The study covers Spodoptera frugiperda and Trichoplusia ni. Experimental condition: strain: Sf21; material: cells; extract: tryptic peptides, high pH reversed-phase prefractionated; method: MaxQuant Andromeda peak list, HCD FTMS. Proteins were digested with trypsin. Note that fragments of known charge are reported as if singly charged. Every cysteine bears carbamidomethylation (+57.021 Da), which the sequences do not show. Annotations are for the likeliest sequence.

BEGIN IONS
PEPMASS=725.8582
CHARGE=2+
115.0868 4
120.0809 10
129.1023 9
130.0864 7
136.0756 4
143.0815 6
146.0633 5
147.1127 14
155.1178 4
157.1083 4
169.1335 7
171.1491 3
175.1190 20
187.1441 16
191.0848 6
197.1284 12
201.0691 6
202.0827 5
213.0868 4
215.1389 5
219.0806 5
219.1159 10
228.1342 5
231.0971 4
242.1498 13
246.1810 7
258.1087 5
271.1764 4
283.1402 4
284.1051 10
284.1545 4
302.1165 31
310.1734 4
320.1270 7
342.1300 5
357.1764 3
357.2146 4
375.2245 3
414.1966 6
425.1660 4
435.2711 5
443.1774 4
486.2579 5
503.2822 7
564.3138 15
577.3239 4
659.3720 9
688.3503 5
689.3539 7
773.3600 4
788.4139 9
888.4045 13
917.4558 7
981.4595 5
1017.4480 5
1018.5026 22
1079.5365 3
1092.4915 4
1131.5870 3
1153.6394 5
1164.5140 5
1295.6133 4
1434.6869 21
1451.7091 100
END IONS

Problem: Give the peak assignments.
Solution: 302.1165: b3-H2O, 1018.5026: y9, 147.1127: y1, 129.1023: y1-H2O, 659.3720: y6, 788.4139: y7, 130.0864: y1-NH3, 503.2822: y4, 246.1810: y2, 917.4558: y8, 320.1270: b3, 191.0848: a2, 414.1966: int EGVQ, 201.0691: b2-H2O, 219.0806: b2, 486.2579: y4-NH3, 357.2146: y3-H2O, 375.2245: y3, 357.1764: int VQE, 1131.5870: y10

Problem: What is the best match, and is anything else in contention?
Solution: MSTITEEGVQEVK
P(correct): 0.99

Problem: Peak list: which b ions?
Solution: b2 and b3.

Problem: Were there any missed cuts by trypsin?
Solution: No missed sites.

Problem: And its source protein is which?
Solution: Nucleolar GTP-binding protein 1 (LOC118279740, A0A9R0E2Y3, Spodoptera frugiperda), residues 336 to 348; number of other genes with the same peptide: 1.